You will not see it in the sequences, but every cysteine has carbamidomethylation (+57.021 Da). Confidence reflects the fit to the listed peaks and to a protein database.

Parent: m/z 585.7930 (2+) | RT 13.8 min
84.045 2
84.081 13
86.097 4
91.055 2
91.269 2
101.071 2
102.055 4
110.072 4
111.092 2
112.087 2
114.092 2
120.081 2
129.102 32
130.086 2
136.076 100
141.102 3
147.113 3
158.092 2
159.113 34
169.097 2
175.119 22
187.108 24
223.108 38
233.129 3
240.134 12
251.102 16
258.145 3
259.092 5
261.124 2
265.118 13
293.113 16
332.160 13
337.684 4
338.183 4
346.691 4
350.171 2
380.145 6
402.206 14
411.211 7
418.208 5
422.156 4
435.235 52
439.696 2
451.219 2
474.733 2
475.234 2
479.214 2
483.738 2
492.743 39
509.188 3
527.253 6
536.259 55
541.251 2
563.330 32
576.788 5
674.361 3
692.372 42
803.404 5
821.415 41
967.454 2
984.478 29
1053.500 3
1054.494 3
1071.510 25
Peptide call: VSYEQ(+0.98)KPYR (confidence 99%)
Modifications: deamidation on Q5
Explained intensity: 89%
Backbone bonds with an ion: 8 of 8
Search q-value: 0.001
Assignments: imm E-H2O (84.045), imm K-NH3 (84.081), imm E (102.055), imm R-NH3 (112.087), imm Y (136.076), y1-NH3 (158.092), a2 (159.113), b2-H2O (169.097), y1 (175.119), b2 (187.108), internal-SY-CO (223.108), internal-PY-CO (233.129), internal-SY (251.102), internal-Q(+0.98)K (258.145), internal-EQ(+0.98) (259.092), internal-PY (261.124), internal-YE-CO (265.118), internal-YE (293.113), b3-H2O (332.160), y2 (338.183), y5^2 (346.691), b3 (350.171), internal-SYE (380.145), y6-H2O^2 (402.206), y6^2 (411.211), y3-NH3 (418.208), internal-YEQ(+0.98) (422.156), y3 (435.235), a4 (451.219), b4 (479.214), y7-H2O^2 (483.738), y7^2 (492.743), internal-SYEQ(+0.98) (509.188), y8-H2O^2 (527.253), y8^2 (536.259), y4 (563.330), precursor-H2O^2 (576.788), y5 (692.372), y6-H2O (803.404), y6 (821.415), y7-NH3 (967.454), y7 (984.478), y8-H2O (1053.500), y8-H2O iso1 (1054.494), y8 (1071.510)

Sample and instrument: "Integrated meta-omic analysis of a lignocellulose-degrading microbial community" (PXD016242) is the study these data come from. Conditions of this sample: organism: SEM1b microbial consortium (Ruminiclostridium thermocellum, Coprothermobacter proteolyticus, Methanothermobacter thermautotrophicus and others); material: cells from culture; medium: spruce cellulose medium; time: 23 h. The digestion used trypsin. Fragment spectra were generated by HCD and measured on Q Exactive.